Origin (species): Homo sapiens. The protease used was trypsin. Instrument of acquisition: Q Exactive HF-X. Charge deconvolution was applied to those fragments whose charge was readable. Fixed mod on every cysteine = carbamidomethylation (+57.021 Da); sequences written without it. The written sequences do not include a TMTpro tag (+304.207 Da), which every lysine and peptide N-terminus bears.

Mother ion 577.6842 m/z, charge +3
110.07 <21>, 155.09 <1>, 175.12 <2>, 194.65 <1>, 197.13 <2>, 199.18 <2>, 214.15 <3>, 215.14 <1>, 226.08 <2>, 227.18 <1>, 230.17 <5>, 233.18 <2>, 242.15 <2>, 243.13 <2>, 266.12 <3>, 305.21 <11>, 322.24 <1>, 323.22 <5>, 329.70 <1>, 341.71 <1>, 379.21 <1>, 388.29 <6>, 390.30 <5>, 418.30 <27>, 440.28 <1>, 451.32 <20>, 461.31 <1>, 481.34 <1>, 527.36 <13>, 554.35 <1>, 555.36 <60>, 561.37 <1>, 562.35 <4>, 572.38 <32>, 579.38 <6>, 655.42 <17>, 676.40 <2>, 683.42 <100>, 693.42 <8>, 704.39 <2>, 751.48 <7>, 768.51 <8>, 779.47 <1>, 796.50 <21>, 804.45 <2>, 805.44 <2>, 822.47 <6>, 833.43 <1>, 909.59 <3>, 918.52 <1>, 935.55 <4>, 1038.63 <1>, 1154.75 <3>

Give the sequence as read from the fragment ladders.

Neutral mass 1730.031 Da (precursor m/z 577.6842, 3+).

Take water plus a proton (19.018) as the start and read the y series from the C-terminus:
y1 451.32: +432.30 = K(+304.21)
y2 579.38: +128.06 = Q
y3 693.42: +114.04 = N
y4 822.47: +129.05 = E
y5 935.55: +113.08 = L/I
From the end of the y ladder to the whole peptide (MH+): 795.49 = unidentified residues

The b ladder begins at 1.007 (a proton) and is read from the N-terminus:
b1 418.30: +417.29 = L/I with the terminal +304.21
b2 555.36: +137.06 = H
b3 683.42: +128.06 = Q
b4 796.50: +113.08 = L/I
b5 909.59: +113.09 = L/I
b6 1038.63: +129.04 = E
From the last b ion to the whole peptide (MH+, less water): 674.40 = unidentified residues

The spectrum is assigned to LHQLLENQK, calculated mass 1730.034 Da. These steps cannot tell L from I.

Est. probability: 99%
Ion assignments:
y1: 451.32
y2: 579.38
y3: 693.42
y4: 822.47
y5: 935.55
b1: 418.30
b2: 555.36
b3: 683.42
b4: 796.50
b5: 909.59
b6: 1038.63
y2-H2O: 561.37
y2-NH3: 562.35
y3-NH3: 676.40
y4-H2O: 804.45
y4-NH3: 805.44
y5-NH3: 918.52
b4-NH3: 779.47
a1: 390.30
a2: 527.36
a3: 655.42
a4: 768.51
int(LL-CO): 199.18
int(QL-CO): 214.15
int(LE-CO): 215.14
int(LL): 227.18
int(QL): 242.15
int(LE): 243.13
int(HQ): 266.12
int(HQL): 379.21
imm H: 110.07
tag ion: 305.21